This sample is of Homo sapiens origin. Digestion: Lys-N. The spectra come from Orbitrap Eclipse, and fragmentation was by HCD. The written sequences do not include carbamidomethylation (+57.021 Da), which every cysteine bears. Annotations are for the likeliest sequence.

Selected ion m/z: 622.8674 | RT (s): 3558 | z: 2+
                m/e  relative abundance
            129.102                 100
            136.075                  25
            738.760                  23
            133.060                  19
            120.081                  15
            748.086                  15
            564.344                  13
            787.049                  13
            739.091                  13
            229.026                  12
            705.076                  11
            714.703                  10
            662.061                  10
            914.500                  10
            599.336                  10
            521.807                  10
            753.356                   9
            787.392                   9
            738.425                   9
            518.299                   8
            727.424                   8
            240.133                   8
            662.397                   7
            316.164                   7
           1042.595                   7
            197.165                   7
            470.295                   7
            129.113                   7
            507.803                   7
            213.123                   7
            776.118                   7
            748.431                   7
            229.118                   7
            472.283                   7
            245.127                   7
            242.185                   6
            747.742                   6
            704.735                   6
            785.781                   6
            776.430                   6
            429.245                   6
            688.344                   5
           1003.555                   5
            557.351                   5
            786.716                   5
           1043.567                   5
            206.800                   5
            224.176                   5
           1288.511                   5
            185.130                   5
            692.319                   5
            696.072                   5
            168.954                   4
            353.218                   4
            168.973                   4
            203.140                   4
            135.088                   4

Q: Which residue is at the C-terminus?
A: Alanine [A].

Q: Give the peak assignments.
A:
203.140 → y2 +IA
518.299 → y5 +PFA
1003.555 → y9
242.185 → b2 +KI
470.295 → b4 +EV
599.336 → b5 +E
727.424 → b6 +K
1042.595 → b9 +PFA
521.807 → b9++
185.130 → y2-H2O
429.245 → y8-NH3++
224.176 → b2-H2O
353.218 → b3-H2O
120.081 → imm. F

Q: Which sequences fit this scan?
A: KIEVEKPFAIA
Probability correct: 0.99

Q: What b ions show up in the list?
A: b2, b4, b5, b6 and b9.

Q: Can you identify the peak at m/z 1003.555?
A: The ion y9 accounts for m/z 1003.555: the last 9 residues (EVEKPFAIA), charge 1+.

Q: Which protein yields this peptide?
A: Peptidyl-prolyl cis-trans isomerase B (PPIB, P23284), residues 204 to 214.